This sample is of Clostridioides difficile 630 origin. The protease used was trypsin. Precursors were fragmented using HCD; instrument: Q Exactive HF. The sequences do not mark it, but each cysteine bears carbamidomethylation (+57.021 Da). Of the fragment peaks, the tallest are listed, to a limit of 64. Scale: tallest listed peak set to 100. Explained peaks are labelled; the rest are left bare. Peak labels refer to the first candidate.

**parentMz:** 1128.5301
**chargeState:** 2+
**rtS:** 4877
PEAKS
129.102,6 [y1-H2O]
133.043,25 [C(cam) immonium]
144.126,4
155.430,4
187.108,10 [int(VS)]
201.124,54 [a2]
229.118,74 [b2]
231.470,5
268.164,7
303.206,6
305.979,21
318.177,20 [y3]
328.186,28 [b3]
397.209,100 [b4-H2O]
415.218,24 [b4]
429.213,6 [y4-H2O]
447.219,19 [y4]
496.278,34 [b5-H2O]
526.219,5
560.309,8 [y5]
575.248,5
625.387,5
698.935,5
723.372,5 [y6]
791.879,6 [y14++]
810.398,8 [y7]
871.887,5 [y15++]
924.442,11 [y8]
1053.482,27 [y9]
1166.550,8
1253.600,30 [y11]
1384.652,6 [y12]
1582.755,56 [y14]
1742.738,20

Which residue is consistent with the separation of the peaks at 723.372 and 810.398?
The gap comes to 87.026. The residue that fits is serine (S), residue mass 87.032.

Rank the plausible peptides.
DIVSVCPTMSIENSYIEGNK
Match confidence: 0.99

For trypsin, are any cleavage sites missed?
No site was missed.

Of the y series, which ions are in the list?
y3, y4, y5, y6, y7, y8, y9, y11, y12, y14 and y15.